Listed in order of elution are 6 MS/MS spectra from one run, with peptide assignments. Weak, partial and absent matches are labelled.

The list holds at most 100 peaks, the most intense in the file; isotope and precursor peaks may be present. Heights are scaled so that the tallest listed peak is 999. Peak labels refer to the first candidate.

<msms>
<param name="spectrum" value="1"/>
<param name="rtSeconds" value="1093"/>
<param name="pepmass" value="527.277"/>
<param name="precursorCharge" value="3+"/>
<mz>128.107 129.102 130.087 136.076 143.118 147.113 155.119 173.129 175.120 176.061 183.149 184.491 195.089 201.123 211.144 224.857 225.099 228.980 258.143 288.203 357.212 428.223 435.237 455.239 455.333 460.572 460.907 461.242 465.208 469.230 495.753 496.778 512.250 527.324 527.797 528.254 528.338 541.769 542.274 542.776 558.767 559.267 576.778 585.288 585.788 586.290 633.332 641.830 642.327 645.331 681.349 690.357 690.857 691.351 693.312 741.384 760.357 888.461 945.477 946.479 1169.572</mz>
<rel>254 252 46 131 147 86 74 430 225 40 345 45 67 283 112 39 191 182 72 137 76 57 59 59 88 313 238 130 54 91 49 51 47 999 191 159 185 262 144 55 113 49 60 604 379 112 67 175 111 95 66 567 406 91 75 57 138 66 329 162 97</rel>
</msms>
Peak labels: y1 +R 175.120; y2 +I 288.203; y5 +NNQ[+0.9840] 645.331; y6 +D 760.357; y7 +K 888.461; y8 +G 945.477; y9++ +H 541.769; y10 +S 1169.572; y10++ 585.288; y11++ +I 641.830; y11+++ 428.223; y12++ +P 690.357; y12+++ 460.572; b2 +VT 201.123; y10-NH3++ 576.778; y12-H2O++ 681.349; a2 173.129; int PI-CO 183.149; int HG 195.089; int PI 211.144; int SH 225.099; int PISH 435.237; y12+++ 13C 460.907; y12+++ 13C2 461.242; y9++ 13C 542.274; y9++ 13C2 542.776; y10++ 13C 585.788; y10++ 13C2 586.290; y11++ 13C 642.327; y12++ 13C 690.857; y8 13C 946.479
Interpretation: VTPISHGKDNNQ[+0.9840]IR, low, 50% or VTPISHGKDNN[+0.9840]QIR, very low, 25% or VTPISHGKDN[+0.9840]NQIR, very low, 20%
Localization is not certain.

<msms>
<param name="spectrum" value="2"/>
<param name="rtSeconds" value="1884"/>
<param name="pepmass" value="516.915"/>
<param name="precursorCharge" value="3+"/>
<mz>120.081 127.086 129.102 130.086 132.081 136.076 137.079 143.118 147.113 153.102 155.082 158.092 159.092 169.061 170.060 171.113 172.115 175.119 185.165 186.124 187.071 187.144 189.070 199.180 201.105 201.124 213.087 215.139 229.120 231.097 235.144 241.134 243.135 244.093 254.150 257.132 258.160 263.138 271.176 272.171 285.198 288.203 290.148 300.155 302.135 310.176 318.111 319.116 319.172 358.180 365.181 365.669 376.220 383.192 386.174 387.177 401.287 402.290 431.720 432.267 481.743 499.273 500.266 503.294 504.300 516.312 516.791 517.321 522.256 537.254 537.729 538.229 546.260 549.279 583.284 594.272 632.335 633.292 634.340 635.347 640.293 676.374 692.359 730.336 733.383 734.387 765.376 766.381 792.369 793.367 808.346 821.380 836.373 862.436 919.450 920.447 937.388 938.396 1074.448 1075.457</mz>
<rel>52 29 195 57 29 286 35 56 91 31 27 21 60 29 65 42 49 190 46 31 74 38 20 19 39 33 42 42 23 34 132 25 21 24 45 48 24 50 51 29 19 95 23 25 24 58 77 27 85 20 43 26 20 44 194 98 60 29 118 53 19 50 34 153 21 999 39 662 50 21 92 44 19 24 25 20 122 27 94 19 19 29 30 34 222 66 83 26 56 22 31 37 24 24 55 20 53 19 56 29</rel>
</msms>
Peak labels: y1 +K 147.113; y3 +TQ 376.220; y6 +W[+15.9949]DD 808.346; y7 +E 937.388; y8 +H 1074.448; y8++ 537.729; y9++ +I 594.272; b2 +VY 263.138; y1-H2O 129.102; y1-NH3 130.086; a2 235.144; Imm-Y 136.076; Imm-W 159.092; Imm-Y 13C 137.079; y8++ 13C 538.229; y7 13C 938.396; y8 13C 1075.457
Interpretation: VYVIHEW[+15.9949]DDTQK, moderate, 70%

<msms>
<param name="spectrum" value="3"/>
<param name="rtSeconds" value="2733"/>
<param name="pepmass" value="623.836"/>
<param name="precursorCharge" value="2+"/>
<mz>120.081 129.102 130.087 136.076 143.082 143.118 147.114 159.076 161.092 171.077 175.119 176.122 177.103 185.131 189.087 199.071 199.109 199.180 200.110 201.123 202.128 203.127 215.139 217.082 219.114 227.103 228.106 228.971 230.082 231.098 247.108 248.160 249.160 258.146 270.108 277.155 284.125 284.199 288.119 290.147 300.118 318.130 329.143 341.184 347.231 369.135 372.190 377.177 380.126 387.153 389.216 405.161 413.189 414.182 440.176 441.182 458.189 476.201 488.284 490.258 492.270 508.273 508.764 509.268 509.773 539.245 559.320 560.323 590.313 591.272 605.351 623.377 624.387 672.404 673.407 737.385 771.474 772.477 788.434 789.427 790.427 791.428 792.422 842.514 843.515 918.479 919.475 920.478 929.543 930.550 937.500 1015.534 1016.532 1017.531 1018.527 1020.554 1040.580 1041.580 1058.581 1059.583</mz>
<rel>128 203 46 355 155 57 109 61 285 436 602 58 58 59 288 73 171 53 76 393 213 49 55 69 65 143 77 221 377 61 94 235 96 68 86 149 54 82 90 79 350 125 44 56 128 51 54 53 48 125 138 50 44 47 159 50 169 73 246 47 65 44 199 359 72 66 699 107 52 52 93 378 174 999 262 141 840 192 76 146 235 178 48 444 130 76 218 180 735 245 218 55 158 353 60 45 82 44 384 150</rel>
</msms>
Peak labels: y1 +R 175.119; y2 +N[+0.9840] 290.147; y3 +V 389.216; y4 +V 488.284; y5 +A 559.320; y6 +I 672.404; y7 +V 771.474; y8 +A 842.514; y9 +S 929.543; y10 +E 1058.581; b2 +ST 189.087; b3 +E 318.130; b4 +S 405.161; b5 +A 476.201; y3-NH3 372.190; y10-H2O 1040.580; b2-H2O 171.077; b3-H2O 300.118; b4-H2O 387.153; b5-H2O 458.189; a2 161.092; int SA 159.076; int IA 185.131; int ES-H2O 199.071; int ES 217.082; int TE 231.098; int SAV 258.146; int ESA-H2O 270.108; int AVI 284.199; int ESA 288.119; y1 13C 176.122; y5 13C 560.323; y6 13C 673.407; y7 13C 772.477; y8 13C 843.515; y9 13C 930.550; y10-H2O 13C 1041.580; y10 13C 1059.583
Interpretation: STESAVIAVVN[+0.9840]R, very high, 99%
Residues whose order the peaks leave open: S1-T2

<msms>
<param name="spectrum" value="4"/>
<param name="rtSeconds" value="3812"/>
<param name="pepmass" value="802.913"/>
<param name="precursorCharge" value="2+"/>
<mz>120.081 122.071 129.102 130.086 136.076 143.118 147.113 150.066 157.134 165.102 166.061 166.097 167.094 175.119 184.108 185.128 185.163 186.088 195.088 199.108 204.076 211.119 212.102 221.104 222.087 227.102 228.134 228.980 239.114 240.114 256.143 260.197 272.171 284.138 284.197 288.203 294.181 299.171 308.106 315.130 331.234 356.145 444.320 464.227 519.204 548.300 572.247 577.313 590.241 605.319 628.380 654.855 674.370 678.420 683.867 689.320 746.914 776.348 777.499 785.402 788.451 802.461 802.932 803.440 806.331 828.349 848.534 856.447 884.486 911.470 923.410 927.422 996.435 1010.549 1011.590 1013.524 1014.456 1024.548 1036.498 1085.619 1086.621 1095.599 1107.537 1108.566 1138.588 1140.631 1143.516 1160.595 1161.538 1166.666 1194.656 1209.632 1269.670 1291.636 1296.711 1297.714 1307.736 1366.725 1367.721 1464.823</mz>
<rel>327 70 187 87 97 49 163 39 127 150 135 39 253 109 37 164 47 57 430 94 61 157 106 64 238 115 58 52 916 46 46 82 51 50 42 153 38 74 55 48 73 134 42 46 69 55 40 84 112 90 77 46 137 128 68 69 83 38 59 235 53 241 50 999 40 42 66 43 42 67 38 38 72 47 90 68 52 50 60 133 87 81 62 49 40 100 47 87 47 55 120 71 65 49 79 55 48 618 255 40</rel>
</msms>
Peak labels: y1 +K 147.113; y2 +L 260.197; y3 +A 331.234; y4 +L 444.320; y6 +SF 678.420; y7 +V 777.499; y8 +A 848.534; y9 +Y 1011.590; y10 +E 1140.631; y11 +E 1269.670; y12 +P 1366.725; y12++ 683.867; b2 +TH 239.114; b7 828.349; b8 +V 927.422; b9 +S 1014.456; b10 +F 1161.538; y1-H2O 129.102; y1-NH3 130.086; b2-H2O 221.104; b9-H2O 996.435; b10-H2O 1143.516; a2 211.119; int PEE 356.145; Imm-F 120.081; Imm-Y 136.076; b2 13C 240.114; y12 13C 1367.721
Interpretation: THPEEYAVSFLALK, high, 90%
Residues whose order the peaks leave open: T1-H2

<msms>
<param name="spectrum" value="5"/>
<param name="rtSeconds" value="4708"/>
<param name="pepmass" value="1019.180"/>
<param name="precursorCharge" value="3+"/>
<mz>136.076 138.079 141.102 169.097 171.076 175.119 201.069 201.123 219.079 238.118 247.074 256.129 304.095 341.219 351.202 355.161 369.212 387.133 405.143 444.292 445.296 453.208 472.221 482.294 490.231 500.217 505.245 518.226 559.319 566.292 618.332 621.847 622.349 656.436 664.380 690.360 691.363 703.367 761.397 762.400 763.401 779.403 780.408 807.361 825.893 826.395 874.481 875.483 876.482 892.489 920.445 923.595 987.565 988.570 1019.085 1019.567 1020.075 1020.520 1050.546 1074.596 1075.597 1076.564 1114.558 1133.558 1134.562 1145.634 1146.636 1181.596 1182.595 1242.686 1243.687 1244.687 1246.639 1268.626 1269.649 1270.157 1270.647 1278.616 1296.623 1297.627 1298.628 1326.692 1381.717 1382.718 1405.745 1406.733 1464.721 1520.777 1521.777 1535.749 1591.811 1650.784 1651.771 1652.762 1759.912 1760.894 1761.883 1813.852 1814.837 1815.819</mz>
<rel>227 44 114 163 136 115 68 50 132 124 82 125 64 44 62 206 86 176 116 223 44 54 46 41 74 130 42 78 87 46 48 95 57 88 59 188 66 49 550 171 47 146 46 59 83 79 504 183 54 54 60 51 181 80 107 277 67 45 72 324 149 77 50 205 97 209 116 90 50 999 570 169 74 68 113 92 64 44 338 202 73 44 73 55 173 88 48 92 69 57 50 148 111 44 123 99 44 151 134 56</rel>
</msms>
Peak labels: y1 +R 175.119; y4 +AVV 444.292; y5 +D 559.319; y6 +M 690.360; y7 +A 761.397; y8 +I 874.481; y9 +L 987.565; y10 +S 1074.596; y11 +A 1145.634; y12 +P 1242.686; y12++ 621.847; y13 +Y 1405.745; y14 +D 1520.777; y15 +A 1591.811; y17 +PA 1759.912; y25++ 1269.649; b2 +N[+0.9840]M 247.074; b3 +G 304.095; b4 +T 405.143; b5 +I 518.226; b12 1181.596; b13 +D 1296.623; b15 +PA 1464.721; b16 +A 1535.749; b17 +D 1650.784; b17++ 825.893; b18 +Y 1813.852; b4-H2O 387.133; b5-H2O 500.217; b13-H2O 1278.616; a2 219.079; a5 490.231; a13 1268.626; int PA-CO 141.102; int PA 169.097; int IS 201.123; int PAS-H2O 238.118; int PAS 256.129; int DPAA 355.161; int PASL 369.212; int SHLD 453.208; int PASLI 482.294; Imm-Y 136.076; y4 13C 445.296; y12++ 13C 622.349; y6 13C 691.363; y7 13C 762.400; y7 13C2 763.401; b17++ 13C 826.395; y8 13C 875.483; y8 13C2 876.482; y9 13C 988.570; y10 13C 1075.597; y11 13C 1146.636; b12 13C 1182.595; y12 13C 1243.687; y12 13C2 1244.687; y25++ 13C 1270.157; b13 13C 1297.627; b13 13C2 1298.628; y14 13C 1521.777
Interpretation: N[+0.9840]MGTIGGVISHLDPAADYPASLIAMDAVVR, very high, 99%
Residues whose order the peaks leave open: N1-M2, G6-L12, P14-A15, A27-V29

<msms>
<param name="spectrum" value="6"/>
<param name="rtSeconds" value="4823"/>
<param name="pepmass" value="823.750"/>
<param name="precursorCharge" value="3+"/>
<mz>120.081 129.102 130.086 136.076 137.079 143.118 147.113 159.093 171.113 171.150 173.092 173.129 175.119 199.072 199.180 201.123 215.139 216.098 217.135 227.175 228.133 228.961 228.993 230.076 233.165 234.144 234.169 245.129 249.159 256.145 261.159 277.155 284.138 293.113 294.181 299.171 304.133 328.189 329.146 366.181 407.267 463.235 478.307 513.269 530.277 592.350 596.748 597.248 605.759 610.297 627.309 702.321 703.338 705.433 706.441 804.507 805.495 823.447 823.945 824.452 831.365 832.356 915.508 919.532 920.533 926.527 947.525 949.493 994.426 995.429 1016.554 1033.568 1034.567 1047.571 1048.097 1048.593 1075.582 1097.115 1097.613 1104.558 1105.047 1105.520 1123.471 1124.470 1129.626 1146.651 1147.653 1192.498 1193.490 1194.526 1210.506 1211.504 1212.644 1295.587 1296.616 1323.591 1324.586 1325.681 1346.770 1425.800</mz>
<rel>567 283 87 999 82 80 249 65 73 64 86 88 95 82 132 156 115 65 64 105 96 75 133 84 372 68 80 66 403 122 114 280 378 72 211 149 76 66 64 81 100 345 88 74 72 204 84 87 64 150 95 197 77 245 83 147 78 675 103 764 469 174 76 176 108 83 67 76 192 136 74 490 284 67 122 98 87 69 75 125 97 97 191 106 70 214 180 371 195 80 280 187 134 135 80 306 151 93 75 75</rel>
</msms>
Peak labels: y1 +K 147.113; y2 +F 294.181; y3 +L 407.267; y4 +A 478.307; y5 +N 592.350; y6 +L 705.433; y7 +V 804.507; y8 +D 919.532; y9 +N 1033.568; y10 +L 1146.651; y12 +SL 1346.770; b4 530.277; b6 +GD 702.321; b7 +E 831.365; b8 +Y 994.426; b9 +E 1123.471; b10 +S 1210.506; b10++ 605.759; b11 +L 1323.591; y1-H2O 129.102; y1-NH3 130.086; y2-NH3 277.155; y9-NH3 1016.554; y10-NH3 1129.626; b10-H2O 1192.498; b10-H2O++ 596.748; b10-NH3++ 597.248; int IG-CO 143.118; int IG 171.113; int SL-CO 173.129; int LL-CO 199.180; int SL 201.123; int LL 227.175; int LN 228.133; int ND 230.076; int LF-CO 233.165; int LF 261.159; int EY 293.113; int LNA 299.171; int DVL 328.189; int NDV 329.146; Imm-F 120.081; Imm-Y 136.076; Imm-Y 13C 137.079; int LF-CO 13C 234.169; y6 13C 706.441; y8 13C 920.533; b8 13C 995.429; y9 13C 1034.567; b9 13C 1124.470; y10 13C 1147.653; b10 13C 1211.504; b11 13C 1324.586
Interpretation: MRD[+14.0157]IGDEYESLLNDVLNALFK, low, 60% or MR[+14.0157]DIGDEYESLLNDVLNALFK, very low, 25%
Localization is not certain.

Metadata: Sample details: organism: Metallosphaera javensis; material: whole cells; treatment: none (host monoculture). The protein sample was treated with trypsin for digestion. How were the spectra acquired? On Orbitrap Exploris 480, using HCD.